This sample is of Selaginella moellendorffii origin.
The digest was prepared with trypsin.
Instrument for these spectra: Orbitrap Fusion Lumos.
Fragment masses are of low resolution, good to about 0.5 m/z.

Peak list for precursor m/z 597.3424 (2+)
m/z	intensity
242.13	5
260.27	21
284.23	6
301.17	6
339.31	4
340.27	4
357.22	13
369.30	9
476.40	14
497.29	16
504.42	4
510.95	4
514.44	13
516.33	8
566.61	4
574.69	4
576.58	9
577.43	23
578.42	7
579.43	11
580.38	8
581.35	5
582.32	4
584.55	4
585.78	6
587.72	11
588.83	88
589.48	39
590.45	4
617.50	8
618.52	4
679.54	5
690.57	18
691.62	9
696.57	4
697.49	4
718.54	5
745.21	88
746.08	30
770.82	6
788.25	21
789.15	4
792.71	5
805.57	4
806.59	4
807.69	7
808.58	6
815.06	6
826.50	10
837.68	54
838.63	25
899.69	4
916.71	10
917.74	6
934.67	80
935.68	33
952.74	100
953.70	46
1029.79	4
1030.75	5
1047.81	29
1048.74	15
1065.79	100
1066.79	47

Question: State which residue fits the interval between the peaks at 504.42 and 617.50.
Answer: With a residue mass of 113.08, leucine or isoleucine (L/I) matches the gap of 113.08.

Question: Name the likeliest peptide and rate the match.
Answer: KLDFLTSELK (99%)

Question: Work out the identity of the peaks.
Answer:
260.27	y2
476.40	y4
577.43	y5
690.57	y6
837.68	y7
952.74	y8
1065.79	y9
357.22	b3
504.42	b4
617.50	b5
718.54	b6
805.57	b7
934.67	b8
1047.81	b9
339.31	b3-H2O
340.27	b3-NH3
916.71	b8-H2O
1029.79	b9-H2O
1030.75	b9-NH3
588.83	precursor-H2O^2
578.42	y5+i
618.52	b5+i
691.62	y6+i
838.63	y7+i
935.68	b8+i
953.70	y8+i
1048.74	b9+i
1066.79	y9+i

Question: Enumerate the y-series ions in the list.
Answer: y2, y4, y5, y6, y7, y8 and y9.

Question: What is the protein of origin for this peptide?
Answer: phosphoenolpyruvate carboxylase (SELMODRAFT_443218, D8RZK7), residues 556 to 565.

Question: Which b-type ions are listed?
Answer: b3, b4, b5, b6, b7, b8 and b9.

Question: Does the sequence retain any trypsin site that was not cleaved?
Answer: 1 (after K1).